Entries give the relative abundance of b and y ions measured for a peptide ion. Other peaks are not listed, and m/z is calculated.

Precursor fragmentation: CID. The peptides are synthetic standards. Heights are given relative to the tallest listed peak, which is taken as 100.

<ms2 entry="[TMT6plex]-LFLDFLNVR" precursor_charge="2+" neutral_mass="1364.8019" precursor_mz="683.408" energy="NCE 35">
<mz_array>343.254 490.323 501.314 603.407 648.383 718.434 763.410 865.502 876.494 978.586 1023.562 1092.629 1191.698</mz_array>
<intensity_array>12 7 4 17 100 81 15 6 4 5 16 5 11</intensity_array>
<ann>"b1" "b2" "y4" "b3" "y5" "b4" "y6" "b5" "y7" "b6" "y8" "b7" "b8"</ann>
</ms2>

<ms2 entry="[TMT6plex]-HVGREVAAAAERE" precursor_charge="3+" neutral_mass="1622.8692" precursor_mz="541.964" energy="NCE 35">
<mz_array>262.163 304.162 340.214 404.735 433.204 454.269 473.235 489.788 504.241 523.319 525.306 560.825 575.278 596.343 646.315 660.865 717.353 808.463 816.421 945.464</mz_array>
<intensity_array>6 32 13 94 10 58 3 55 29 16 52 90 45 65 74 100 74 10 32 3</intensity_array>
<ann>"b3^2+" "y2" "b4^2+" "b5^2+" "y3" "b6^2+" "y9^2+" "b7^2+" "y4" "b3" "b8^2+" "b9^2+" "y5" "b10^2+" "y6" "b11^2+" "y7" "b5" "y8" "y9"</ann>
</ms2>

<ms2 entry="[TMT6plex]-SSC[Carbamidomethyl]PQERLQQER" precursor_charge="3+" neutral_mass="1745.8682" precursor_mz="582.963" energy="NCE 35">
<mz_array>175.119 304.162 317.202 404.234 415.236 432.220 479.757 537.764 543.786 560.279 564.265 592.313 594.306 658.335 672.328 673.363 715.844 722.364 786.885 789.376 829.464 918.419</mz_array>
<intensity_array>8 2 3 5 24 6 2 16 4 10 44 6 5 27 4 20 11 31 100 8 1 9</intensity_array>
<ann>"y1" "y2" "b1" "b2" "y6^2+" "y3" "y7^2+" "b7^2+" "y8^2+" "y4" "b3" "y9^2+" "b8^2+" "b9^2+" "y10^2+" "y5" "y11^2+" "b10^2+" "b11^2+" "b5" "y6" "b6"</ann>
</ms2>

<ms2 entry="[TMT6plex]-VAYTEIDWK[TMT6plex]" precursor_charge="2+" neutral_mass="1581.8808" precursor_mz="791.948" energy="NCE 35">
<mz_array>329.239 376.276 400.276 562.355 563.339 664.387 677.382 793.429 906.513 919.509 1020.556 1021.540 1183.620 1207.620 1254.657</mz_array>
<intensity_array>9 7 11 100 19 7 11 4 11 5 17 91 13 4 20</intensity_array>
<ann>"b1" "y1" "b2" "y2" "b3" "b4" "y3" "b5" "b6" "y5" "y6" "b7" "y7" "b8" "y8"</ann>
</ms2>

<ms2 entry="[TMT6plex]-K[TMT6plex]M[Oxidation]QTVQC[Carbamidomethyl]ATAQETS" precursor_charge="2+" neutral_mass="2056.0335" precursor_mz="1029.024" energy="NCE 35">
<mz_array>464.199 587.428 636.284 675.867 707.321 711.386 734.464 761.910 797.428 861.458 862.522 867.351 925.979 963.570 976.503 995.410 1062.638 1190.697 1195.526 1323.584 1350.727 1421.765 1470.620 1522.812 1593.849</mz_array>
<intensity_array>2 7 2 8 2 16 2 29 21 42 21 4 100 6 52 7 17 16 1 1 6 12 2 7 11</intensity_array>
<ann>"y4" "b1" "y6" "b7^2+" "y7" "b8^2+" "b2" "b9^2+" "b10^2+" "b11^2+" "b3" "y8" "b12^2+" "b4" "b13^2+" "y9" "b5" "b6" "y11" "y12" "b7" "b8" "y13" "b9" "b10"</ann>
</ms2>

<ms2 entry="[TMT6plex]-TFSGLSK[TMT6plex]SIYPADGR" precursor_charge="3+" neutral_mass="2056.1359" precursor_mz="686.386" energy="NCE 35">
<mz_array>232.140 331.218 478.286 515.257 590.361 618.351 622.340 633.877 661.867 678.321 690.419 735.424 771.950 790.436 855.995 863.970 878.437 913.509 942.019</mz_array>
<intensity_array>13 1 1 3 4 2 1 9 1 1 5 2 14 3 2 5 2 100 3</intensity_array>
<ann>"y2" "b1" "b2" "y5" "b7^2+" "y9^2+" "b4" "b8^2+" "y10^2+" "y6" "b9^2+" "b5" "b10^2+" "y13^2+" "b12^2+" "y14^2+" "y8" "b13^2+" "b14^2+"</ann>
</ms2>

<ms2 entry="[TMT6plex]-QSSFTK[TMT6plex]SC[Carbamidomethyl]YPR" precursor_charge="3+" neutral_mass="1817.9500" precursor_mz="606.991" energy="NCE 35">
<mz_array>175.119 272.172 358.229 435.235 445.261 520.281 532.293 569.337 570.805 595.266 612.853 644.339 679.361 682.298 687.856 692.868 731.372 774.400 780.409 822.926 1039.556 1140.603 1461.736</mz_array>
<intensity_array>5 15 32 10 15 15 20 58 70 20 22 22 62 22 20 83 80 100 8 67 2 2 2</intensity_array>
<ann>"y1" "y2" "b1" "y3" "b2" "y6^2+" "b3" "b6^2+" "y7^2+" "y4" "b7^2+" "y8^2+" "b4" "y5" "y9^2+" "b8^2+" "y10^2+" "b9^2+" "b5" "b10^2+" "y6" "y7" "y10"</ann>
</ms2>

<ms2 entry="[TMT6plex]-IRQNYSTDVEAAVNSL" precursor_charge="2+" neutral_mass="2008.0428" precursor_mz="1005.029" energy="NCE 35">
<mz_array>343.254 499.355 574.320 604.317 627.414 653.851 703.362 718.373 741.457 753.891 789.410 802.430 833.905 838.944 895.965 904.520 917.457 939.481 1105.537 1207.627 1306.695 1435.738 1506.775 1577.812 1666.803 1676.880</mz_array>
<intensity_array>3 3 1 18 1 5 2 16 7 22 41 8 5 18 32 100 7 33 1 17 4 6 3 5 2 2</intensity_array>
<ann>"b1" "b2" "y6" "b8^2+" "b3" "b9^2+" "y7" "b10^2+" "b4" "b11^2+" "b12^2+" "y8" "y15^2+" "b13^2+" "b14^2+" "b5" "y9" "b15^2+" "y11" "b8" "b9" "b10" "b11" "b12" "y15" "b13"</ann>
</ms2>

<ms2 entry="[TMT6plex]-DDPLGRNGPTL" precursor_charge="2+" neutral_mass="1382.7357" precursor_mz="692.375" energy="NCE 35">
<mz_array>345.197 442.245 460.224 499.267 527.778 576.304 626.828 657.368 670.361 714.389 727.382 883.484 924.526 1039.553</mz_array>
<intensity_array>15 3 90 2 2 1 9 1 12 3 2 1 100 9</intensity_array>
<ann>"b1" "b6^2+" "b2" "b7^2+" "b8^2+" "b9^2+" "b10^2+" "y6" "b4" "y7" "b5" "b6" "y9" "y10"</ann>
</ms2>

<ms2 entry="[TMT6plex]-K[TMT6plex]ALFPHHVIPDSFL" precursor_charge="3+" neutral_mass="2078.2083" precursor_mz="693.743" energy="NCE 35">
<mz_array>279.170 386.278 459.812 464.250 508.339 576.868 578.282 581.306 587.428 645.398 658.465 694.932 751.474 771.549 857.514 901.030 918.618 927.493 974.564 1152.729</mz_array>
<intensity_array>1 3 5 16 2 25 32 6 1 43 5 4 100 3 4 4 7 7 2 4</intensity_array>
<ann>"y2" "b3^2+" "b4^2+" "y8^2+" "b5^2+" "b6^2+" "y5" "y10^2+" "b1" "b7^2+" "b2" "b8^2+" "b9^2+" "b3" "b11^2+" "b12^2+" "b4" "y8" "b13^2+" "b6"</ann>
</ms2>